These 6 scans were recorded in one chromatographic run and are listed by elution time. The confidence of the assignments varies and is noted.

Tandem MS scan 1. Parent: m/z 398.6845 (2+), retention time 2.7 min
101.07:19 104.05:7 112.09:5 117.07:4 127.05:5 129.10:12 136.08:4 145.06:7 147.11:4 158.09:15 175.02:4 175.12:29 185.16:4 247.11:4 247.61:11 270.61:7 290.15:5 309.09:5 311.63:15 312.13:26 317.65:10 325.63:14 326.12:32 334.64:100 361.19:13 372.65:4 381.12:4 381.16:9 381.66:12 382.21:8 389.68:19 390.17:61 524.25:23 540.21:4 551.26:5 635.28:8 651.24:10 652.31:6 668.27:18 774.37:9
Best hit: GSQYADR
How sure: very likely, 95%
Fragment ions: 175.12 is y1, 290.15 is y2, 361.19 is y3, 524.25 is y4, 652.31 is y5, 145.06 is b2, 158.09 is y1-NH3, 635.28 is y5-NH3, 317.65 is y5-H2O^2, 127.05 is b2-H2O, 117.07 is a2, 389.68 is precursor-H2O^2, 390.17 is precursor-NH3^2, 101.07 is immonium Q, 112.09 is immonium R-NH3, 136.08 is immonium Y

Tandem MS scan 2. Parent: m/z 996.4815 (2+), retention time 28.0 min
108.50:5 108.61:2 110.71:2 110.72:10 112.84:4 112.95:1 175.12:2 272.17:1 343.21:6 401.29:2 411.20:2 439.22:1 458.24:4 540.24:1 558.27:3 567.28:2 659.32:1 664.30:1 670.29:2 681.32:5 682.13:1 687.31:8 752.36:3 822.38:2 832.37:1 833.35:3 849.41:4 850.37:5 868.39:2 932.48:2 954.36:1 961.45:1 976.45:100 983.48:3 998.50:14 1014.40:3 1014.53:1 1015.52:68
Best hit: no reliable match

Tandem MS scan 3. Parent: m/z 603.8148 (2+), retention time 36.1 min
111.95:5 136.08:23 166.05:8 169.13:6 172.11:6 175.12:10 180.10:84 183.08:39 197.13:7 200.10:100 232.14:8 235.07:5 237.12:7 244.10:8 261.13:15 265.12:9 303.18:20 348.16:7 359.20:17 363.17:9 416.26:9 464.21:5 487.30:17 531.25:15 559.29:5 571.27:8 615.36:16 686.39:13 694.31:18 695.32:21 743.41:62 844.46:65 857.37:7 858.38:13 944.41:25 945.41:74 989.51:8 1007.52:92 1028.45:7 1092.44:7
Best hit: not identified
Some peaks fit a peptide that may have been co-isolated: IM(ox)SYYGDSPR, charge 2, m/z 602.77; its peaks: 175.12 is y1, 261.13 is b2, 348.16 is b3, 359.20 is y3, 531.25 is y5, 694.31 is y6, 857.37 is y7, 944.41 is y8

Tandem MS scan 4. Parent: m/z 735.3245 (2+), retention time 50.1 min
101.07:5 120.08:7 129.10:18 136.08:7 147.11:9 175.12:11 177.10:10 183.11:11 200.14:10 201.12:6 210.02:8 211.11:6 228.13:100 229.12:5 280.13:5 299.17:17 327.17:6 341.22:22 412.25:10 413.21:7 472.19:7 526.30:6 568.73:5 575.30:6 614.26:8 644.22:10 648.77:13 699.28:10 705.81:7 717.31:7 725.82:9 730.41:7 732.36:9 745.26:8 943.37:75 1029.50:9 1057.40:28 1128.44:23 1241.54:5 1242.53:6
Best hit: no confident match

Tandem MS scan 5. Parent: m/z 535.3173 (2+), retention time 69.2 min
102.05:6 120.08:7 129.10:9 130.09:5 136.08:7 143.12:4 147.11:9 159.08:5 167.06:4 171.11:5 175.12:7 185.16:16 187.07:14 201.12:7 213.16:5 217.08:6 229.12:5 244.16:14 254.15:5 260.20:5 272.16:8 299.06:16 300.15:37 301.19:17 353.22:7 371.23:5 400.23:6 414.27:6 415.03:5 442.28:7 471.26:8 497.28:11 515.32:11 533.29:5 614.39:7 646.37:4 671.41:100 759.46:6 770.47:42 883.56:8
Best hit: no confident match

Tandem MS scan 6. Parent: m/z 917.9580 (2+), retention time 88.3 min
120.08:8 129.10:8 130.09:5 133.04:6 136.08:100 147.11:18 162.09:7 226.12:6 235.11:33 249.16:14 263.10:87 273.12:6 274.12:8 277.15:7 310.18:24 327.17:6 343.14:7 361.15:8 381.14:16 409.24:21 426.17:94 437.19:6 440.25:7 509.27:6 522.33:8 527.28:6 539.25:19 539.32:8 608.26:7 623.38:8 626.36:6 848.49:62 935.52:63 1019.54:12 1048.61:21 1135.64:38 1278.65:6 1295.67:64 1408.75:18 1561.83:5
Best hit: not identified

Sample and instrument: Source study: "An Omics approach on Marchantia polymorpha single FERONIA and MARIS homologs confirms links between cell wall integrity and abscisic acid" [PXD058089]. This sample is of Marchantia polymorpha origin. The sample: run type: fraction series; material: thallus with rhizoids; pooled conditions: Tak-1, Tak-2, Mpfer-1, Mpmri-1; extract: strong cation exchange fractionation; fraction: SCX fraction 5. Digest: trypsin. Measured on Q Exactive Plus (HCD).